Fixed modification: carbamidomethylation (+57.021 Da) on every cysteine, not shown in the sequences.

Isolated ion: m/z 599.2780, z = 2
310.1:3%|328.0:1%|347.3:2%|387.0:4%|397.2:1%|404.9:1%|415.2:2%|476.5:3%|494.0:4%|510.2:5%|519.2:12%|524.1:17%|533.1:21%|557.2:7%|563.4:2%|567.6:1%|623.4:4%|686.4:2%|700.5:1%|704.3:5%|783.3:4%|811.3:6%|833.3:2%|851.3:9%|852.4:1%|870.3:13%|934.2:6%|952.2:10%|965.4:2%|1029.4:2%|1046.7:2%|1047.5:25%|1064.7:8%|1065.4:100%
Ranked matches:
- LTLSCEM[+15.9949]TIN: 99%
Formula: C48H84N12O19S2 | Monoisotopic mass: 1196.5417 Da | Error: -0.2 ppm | Intensity explained: 69% | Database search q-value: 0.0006 | Taxon: Bacillus subtilis | Neutral mass: 1196.541 Da | Peptide ends: one end was not made by the enzyme
Assignments: 1065.4 is b9, 1047.5 is b9-H2O, 870.3 is y7, 952.2 is b8, 851.3 is b7, 557.2 is b5-H2O, 934.2 is b8-H2O, 704.3 is b6, 623.4 is y5, 783.3 is y6, 387.0 is a4, 494.0 is y4, 310.1 is b3-H2O, 415.2 is b4, 833.3 is b7-H2O, 397.2 is b4-H2O

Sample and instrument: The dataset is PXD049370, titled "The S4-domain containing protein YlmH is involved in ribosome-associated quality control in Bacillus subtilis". The sample was taken from Bacillus subtilis subsp. subtilis str. 168. Sample details: strain: 168; material: cells; medium: LB; extract: anti-FLAG affinity pull-down, in-gel tryptic digest. Enzyme: trypsin. MS instrument: Q Exactive Plus. Expect fragment mass errors of up to 0.5 m/z.